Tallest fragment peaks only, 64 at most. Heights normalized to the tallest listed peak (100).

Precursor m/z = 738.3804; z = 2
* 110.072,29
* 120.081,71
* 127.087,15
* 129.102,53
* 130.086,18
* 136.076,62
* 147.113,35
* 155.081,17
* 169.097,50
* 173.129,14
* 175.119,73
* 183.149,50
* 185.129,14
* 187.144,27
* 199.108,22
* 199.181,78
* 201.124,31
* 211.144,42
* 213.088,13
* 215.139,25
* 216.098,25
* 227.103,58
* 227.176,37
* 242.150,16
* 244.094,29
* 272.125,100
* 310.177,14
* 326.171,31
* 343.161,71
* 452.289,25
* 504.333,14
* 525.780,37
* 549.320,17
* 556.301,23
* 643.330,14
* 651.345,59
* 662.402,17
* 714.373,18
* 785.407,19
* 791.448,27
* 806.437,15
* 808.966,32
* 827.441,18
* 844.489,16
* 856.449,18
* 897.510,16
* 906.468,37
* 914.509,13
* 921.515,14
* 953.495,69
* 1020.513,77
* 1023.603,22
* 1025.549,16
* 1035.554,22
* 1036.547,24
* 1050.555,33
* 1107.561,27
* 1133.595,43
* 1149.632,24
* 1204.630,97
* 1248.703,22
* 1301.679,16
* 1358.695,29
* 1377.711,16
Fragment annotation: 120.081 [imm F] | 175.119 [y1] | 272.125 [b2] | 343.161 [b3] | 549.320 [y4] | 662.402 [y5] | 791.448 [y6] | 906.468 [y7] | 1020.513 [y8] | 1133.595 [y9] | 1204.630 [y10]
Rank 1: VD(cam)ALNDEINFLR
Probability: 75%

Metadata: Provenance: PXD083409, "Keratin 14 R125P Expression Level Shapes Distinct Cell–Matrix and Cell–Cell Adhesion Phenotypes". Source organism: Homo sapiens. Conditions of this sample: material: integrin adhesion complexes from keratinocytes; time: 72 h culture; extract: DTBP-crosslinked integrin adhesion complex isolation, in-gel trypsin digestion. Proteins were digested with trypsin. Data acquired on Q Exactive HF.